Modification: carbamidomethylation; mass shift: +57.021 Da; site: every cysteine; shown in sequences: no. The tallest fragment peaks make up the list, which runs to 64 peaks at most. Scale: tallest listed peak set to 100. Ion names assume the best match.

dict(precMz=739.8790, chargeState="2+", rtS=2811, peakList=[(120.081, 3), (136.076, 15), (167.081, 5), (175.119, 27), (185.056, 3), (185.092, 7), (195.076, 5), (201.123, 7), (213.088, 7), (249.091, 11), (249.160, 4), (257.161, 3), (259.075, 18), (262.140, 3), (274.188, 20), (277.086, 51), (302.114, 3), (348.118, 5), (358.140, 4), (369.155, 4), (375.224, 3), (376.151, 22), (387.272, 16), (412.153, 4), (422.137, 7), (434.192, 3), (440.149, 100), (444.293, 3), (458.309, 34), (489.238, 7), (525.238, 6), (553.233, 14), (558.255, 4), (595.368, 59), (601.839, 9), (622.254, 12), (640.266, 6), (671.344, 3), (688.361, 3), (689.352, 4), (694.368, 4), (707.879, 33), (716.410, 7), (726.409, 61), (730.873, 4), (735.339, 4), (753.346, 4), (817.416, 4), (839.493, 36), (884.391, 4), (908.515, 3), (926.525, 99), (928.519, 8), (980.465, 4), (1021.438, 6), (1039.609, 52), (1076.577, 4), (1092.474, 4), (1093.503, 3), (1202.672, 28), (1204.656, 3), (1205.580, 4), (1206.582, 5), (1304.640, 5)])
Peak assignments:
* 440.149 = b(3)
* 926.525 = y(8)
* 726.409 = y(6)
* 595.368 = y(5)
* 1039.609 = y(9)
* 277.086 = b(2)
* 839.493 = y(7)
* 458.309 = y(4)
* 707.879 = prec-CH4SO 2+
* 1202.672 = y(10)
* 175.119 = y(1)
* 376.151 = b(3)-CH4SO
* 274.188 = y(2)
* 259.075 = b(2)-H2O
* 387.272 = y(3)
* 136.076 = imm Y
* 553.233 = b(4)
* 622.254 = b(5)-H2O
* 249.091 = a(2)
* 601.839 = y(10) 2+
* 201.123 = int(LS)
* 213.088 = b(2)-CH4SO
* 489.238 = b(4)-CH4SO
* 422.137 = b(3)-H2O
* 525.238 = a(4)
* 640.266 = b(5)
* 1206.582 = b(10) isotope
* 1304.640 = b(11)
* 753.346 = b(6)
* 1205.580 = b(10)
* 412.153 = a(3)
* 689.352 = b(6)-CH4SO
* 735.339 = b(6)-H2O
* 884.391 = b(7)
* 730.873 = prec-H2O 2+
* 908.515 = y(8)-H2O
* 257.161 = y(2)-NH3
Sequences that fit: {"M[Oxidation]EYLSLMHAIVR": "confident"}
Chemical formula: C65H107N17O18S2
Theoretical neutral mass: 1477.7421 Da
Error: +0.9 ppm
Protein match: NCK-interacting protein with SH3 domain (NCKIPSD, Q9NZQ3)
Taxon: Homo sapiens
Order taken from the database: M1-E2

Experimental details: Taxonomy: Homo sapiens. Digestion protease: trypsin. The method of fragmentation was HCD.